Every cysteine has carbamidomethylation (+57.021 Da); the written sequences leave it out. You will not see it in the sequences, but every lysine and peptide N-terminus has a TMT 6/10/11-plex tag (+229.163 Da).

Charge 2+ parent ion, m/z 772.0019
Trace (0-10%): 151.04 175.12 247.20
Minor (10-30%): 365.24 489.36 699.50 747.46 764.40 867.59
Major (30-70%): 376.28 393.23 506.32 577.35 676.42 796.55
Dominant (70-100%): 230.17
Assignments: 230.17 is cleaved tag, 365.24 is a1, 376.28 is y1, 393.23 is b1, 489.36 is y2, 506.32 is b2, 577.35 is b3, 676.42 is b4, 699.50 is y4, 747.46 is b5, 796.55 is y5, 867.59 is y6
Likeliest peptide: YLAVAPPIIK
Estimated probability: 0.99
Other candidates: none
Chemical formula: C70[13C]8H129N13[15N]2O16; Monoisotopic mass: 1541.9951 Da; Backbone bonds with an ion: 8 of 9; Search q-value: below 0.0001; Protein match: DNA damage-binding protein 1 isoform X1 (ddb1, A0AC58HT31); Residues: 245-254; Protein's organism: Danio rerio; Precursor neutral mass: 1541.989 Da; Residues whose order the peaks leave open: P7-I8

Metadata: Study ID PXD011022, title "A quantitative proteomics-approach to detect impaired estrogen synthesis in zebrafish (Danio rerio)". Source organism: Danio rerio. Recorded for this sample: material: testis; time: 21 days exposure. Digestion: trypsin. The peptides were measured on Q Exactive.